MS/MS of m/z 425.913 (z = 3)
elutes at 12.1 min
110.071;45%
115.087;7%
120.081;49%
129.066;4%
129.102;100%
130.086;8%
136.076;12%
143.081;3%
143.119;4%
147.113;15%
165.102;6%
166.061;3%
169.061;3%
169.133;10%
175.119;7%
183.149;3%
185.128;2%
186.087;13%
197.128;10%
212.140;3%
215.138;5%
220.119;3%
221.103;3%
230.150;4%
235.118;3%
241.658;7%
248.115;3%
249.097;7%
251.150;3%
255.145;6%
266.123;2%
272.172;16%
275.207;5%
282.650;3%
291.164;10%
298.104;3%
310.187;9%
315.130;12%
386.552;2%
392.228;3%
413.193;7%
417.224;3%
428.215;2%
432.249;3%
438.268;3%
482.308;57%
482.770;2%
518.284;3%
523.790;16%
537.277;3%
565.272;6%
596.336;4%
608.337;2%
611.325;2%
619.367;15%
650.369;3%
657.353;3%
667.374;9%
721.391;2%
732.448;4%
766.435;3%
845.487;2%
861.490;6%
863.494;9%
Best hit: TKGQEIHPIPR (almost certain, 98%)
PTMs: none; Elemental formula: C56H94N18O16; Cleavages seen: 8 of 10; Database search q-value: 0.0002; Observed mass: 1274.717 Da; Stretches of unproven order: G3-Q4, P8-I9
Peak assignments: 175.119 -> y1 | 272.172 -> y2 | 482.308 -> y4 | 241.658 -> y4 2+ | 619.367 -> y5 | 310.187 -> y5 2+ | 732.448 -> y6 | 861.490 -> y7 | 523.790 -> y9 2+ | 392.228 -> y10 3+ | 230.150 -> b2 | 657.353 -> b6 | 255.145 -> y2-NH3 | 212.140 -> b2-H2O | 315.130 -> GQE internal | 428.215 -> GQEI internal | 110.071 -> imm H

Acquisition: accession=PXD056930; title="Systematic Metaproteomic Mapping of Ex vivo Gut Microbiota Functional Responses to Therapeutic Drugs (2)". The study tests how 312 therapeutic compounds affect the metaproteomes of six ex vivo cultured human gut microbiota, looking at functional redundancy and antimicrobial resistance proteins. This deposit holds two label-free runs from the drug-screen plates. Experimental condition: organism: human gut metagenome; material: feces (ex vivo cultured gut microbiota). The protein sample was treated with trypsin for digestion. Instrument used: Orbitrap Exploris 480. Fragmentation used: HCD.